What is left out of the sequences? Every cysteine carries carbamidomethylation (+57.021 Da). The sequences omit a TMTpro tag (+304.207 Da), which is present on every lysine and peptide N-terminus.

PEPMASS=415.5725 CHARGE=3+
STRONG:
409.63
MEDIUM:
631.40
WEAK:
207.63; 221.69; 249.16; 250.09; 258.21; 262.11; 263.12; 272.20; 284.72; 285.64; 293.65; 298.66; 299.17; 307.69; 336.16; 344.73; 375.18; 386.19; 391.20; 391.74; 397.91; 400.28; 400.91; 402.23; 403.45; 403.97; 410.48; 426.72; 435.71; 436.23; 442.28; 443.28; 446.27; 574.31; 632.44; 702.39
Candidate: HTAGQALSR - 99%
Modifications: only the fixed ones
Theoretical neutral mass: 1243.6958 Da
Precursor mass error: -0.1 ppm
Matched intensity: 72%
Backbone bonds with an ion: 6 of 8
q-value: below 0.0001
Fragment assignments:
* 272.20 = b2 2+
* 336.16 = b4 2+
* 375.18 = y3
* 400.28 = b5 2+
* 402.23 = y8 2+
* 409.63 = precursor-H2O 3+
* 435.71 = b6 2+
* 442.28 = b1
* 443.28 = b1 isotope
* 446.27 = y4
* 631.40 = y6
* 632.44 = y6 isotope
* 702.39 = y7

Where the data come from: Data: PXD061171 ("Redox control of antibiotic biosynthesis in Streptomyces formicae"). The sample comes from Streptomyces formicae. Recorded for this sample: material: whole-cell biomass; medium: SFM agar; time: 5 days growth. Protein digestion was performed with trypsin. Instrument: Orbitrap Eclipse; fragmentation: CID. Low-resolution MS/MS; allow 0.5 m/z on fragment masses.